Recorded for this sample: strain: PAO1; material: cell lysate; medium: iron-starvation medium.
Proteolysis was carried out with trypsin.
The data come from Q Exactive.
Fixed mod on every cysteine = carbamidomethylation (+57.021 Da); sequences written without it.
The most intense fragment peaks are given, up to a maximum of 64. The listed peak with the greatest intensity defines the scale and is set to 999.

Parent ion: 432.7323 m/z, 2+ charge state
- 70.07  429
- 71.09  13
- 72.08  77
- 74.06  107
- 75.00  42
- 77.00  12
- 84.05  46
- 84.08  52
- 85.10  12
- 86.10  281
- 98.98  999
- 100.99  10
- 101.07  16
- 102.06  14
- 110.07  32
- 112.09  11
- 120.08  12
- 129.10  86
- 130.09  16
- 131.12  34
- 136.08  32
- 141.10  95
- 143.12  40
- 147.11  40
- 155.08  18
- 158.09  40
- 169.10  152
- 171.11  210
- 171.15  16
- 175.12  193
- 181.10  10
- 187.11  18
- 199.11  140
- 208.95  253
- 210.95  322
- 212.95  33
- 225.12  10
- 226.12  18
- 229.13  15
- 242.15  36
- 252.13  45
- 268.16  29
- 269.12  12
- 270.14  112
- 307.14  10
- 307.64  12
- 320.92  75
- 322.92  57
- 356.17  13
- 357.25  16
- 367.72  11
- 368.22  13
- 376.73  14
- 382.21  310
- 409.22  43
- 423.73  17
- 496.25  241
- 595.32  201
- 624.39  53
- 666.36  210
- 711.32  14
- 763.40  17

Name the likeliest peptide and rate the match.
TPAVSYAR
Assignment confidence: 99%
Not ruled out: none close

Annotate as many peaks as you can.
70.07 [immonium P] | 382.21 [y7^2+] | 496.25 [y4] | 666.36 [y6] | 171.11 [a2] | 595.32 [y5] | 175.12 [y1] | 169.10 [internal PA] | 199.11 [b2] | 270.14 [b3] | 74.06 [a1] | 141.10 [internal PA-CO] | 72.08 [immonium V] | 252.13 [b3-H2O] | 409.22 [y3] | 158.09 [y1-NH3] | 242.15 [a3] | 136.08 [immonium Y] | 268.16 [internal PAV] | 187.11 [internal VS] | 423.73 [precursor-H2O^2+] | 763.40 [y7] | 229.13 [y2-NH3] | 112.09 [immonium R-NH3] | 181.10 [b2-H2O]

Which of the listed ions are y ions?
y1, y3, y4, y5, y6 and y7.